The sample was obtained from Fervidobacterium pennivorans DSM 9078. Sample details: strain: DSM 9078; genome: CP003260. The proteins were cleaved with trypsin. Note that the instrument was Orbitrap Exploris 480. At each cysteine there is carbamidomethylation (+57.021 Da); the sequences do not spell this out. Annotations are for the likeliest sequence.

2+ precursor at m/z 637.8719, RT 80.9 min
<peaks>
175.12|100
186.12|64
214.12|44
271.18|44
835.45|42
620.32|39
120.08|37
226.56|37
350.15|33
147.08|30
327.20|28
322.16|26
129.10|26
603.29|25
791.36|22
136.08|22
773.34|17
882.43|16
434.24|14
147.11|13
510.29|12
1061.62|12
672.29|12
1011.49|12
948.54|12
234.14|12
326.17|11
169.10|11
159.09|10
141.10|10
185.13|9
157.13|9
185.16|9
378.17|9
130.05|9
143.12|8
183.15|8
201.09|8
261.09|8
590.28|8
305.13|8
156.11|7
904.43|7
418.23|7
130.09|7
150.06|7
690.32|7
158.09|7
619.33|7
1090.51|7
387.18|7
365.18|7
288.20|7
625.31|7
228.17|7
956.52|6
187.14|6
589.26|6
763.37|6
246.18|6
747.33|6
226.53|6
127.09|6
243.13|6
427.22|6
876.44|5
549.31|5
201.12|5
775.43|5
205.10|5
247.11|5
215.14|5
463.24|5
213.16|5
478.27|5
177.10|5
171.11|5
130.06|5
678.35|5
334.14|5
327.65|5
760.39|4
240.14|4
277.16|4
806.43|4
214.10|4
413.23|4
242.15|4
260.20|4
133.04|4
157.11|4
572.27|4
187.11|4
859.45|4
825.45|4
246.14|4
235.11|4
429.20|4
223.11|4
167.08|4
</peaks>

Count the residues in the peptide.
Number of residues: 11.

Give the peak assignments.
129.10 y1-18
130.09 y1-17
136.08 imm Y
147.11 y1
186.12 a2
214.12 b2
228.17 y2-18
246.18 y2
326.17 int PLD
327.20 b3
418.23 y7^2+
427.22 int PLDT
510.29 y4
590.28 int PLDTY
625.31 y5
835.45 y7
948.54 y8
1061.62 y9

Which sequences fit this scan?
NVLLPLDTYVK (confident, 99%)